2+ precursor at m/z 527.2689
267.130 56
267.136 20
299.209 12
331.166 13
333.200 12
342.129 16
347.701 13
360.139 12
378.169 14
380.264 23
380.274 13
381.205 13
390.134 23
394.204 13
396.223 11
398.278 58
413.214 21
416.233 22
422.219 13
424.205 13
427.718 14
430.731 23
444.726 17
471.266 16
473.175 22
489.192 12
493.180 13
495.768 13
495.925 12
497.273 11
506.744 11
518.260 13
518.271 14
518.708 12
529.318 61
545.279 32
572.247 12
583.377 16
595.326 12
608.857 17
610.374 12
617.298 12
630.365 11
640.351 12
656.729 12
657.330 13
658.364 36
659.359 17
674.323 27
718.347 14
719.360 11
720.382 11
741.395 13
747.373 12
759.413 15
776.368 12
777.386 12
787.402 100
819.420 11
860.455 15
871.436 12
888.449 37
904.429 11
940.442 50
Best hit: IGKVMEETF - very high, 99%
Elemental formula: C47H76N10O15S
Theoretical neutral mass: 1052.5212 Da
Precursor mass error: +1.9 ppm
Explained intensity: 48%
Protein match: Arginase-1 (Arg1, Q61176)
Residues: 208-216
Precursor neutral mass: 1052.523 Da
Residues whose order the peaks leave open: G2-K3
Peaks accounted for:
y2+	267.136
b3+	299.209
int(EET-H2O)	342.129
int(EET)	360.139
y3-H2O+	378.169
b4-H2O+	380.264
int(MEE)	390.134
b7++	394.204
b4+	398.278
int(GKVM)	416.233
b8++	444.726
p-H2O++	518.260
b5+	529.318
a6+	630.365
b6-H2O+	640.351
b6+	658.364
a7+	759.413
b7+	787.402
a8+	860.455
b8-NH3+	871.436
b8+	888.449
y8+	940.442

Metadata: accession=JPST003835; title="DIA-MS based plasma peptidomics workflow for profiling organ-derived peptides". Material from Mus musculus was analysed. Sample conditions: material: plasma; extract: endogenous peptide extract. Prep note: protease digestion skipped. MS/MS acquired on timsTOF HT.